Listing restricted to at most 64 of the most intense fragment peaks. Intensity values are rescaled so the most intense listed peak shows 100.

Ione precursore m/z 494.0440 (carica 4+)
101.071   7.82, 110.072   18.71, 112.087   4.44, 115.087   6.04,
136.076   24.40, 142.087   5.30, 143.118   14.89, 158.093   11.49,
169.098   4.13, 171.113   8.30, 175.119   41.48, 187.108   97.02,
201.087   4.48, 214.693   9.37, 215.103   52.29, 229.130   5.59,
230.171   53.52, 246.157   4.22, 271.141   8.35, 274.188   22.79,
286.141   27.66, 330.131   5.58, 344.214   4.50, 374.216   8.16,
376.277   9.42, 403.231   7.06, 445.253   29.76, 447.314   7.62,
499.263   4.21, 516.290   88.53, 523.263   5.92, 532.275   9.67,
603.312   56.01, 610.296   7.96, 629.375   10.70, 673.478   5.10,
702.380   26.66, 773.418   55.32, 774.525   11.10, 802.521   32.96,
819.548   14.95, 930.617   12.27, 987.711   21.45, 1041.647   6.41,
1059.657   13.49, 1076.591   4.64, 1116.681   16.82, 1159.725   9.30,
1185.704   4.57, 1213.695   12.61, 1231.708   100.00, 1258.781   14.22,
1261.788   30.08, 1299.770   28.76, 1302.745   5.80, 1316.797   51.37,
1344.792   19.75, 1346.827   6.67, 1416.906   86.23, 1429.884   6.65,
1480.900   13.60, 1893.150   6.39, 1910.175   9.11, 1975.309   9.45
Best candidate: NTK[TMT6plex]K[TMT6plex]EGDLIAAQAR
Est. probability: 99%
Alternatives: none found
Mods: a TMT 6/10/11-plex tag on K3 and a TMT 6/10/11-plex tag on K4 | Elemental formula: C79[13C]8H151N23[15N]2O26 | Error: -0.1 ppm | Protein match: Prelamin-A/C (LMNA, P02545)
Ions assigned:
1231.708,b7+
516.290,y5+
230.171,cleaved tag
1316.797,a8+
175.119,y1+
445.253,y4+
286.141,int(GDL)
1344.792,b8+
1116.681,b6+
1059.657,b5+
1213.695,b7-H2O+
930.617,b4+
158.093,y1-NH3+
629.375,y6+
271.141,int(AAQ)
374.216,y3+
101.071,imm(Q)
1041.647,b5-H2O+
229.130,y2-NH3+
112.087,imm(R-NH3)
246.157,y2+
499.263,y5-NH3+

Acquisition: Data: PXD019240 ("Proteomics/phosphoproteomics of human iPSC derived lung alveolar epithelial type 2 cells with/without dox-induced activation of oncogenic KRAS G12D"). This one is from Homo sapiens. Sample conditions: strain: iPSC line with NKX2-1 GFP and SFTPC tdTomato reporters; material: iPSC-derived alveolar epithelial type 2 cells; genotype: doxycycline-inducible KRAS G12D in AAVS1; extract: whole proteome; tmt mix: doxycycline vs vehicle. Protease used: trypsin. Instrument used: Q Exactive HF-X. Fragments with a clear isotope pattern were recalculated as singly charged ions.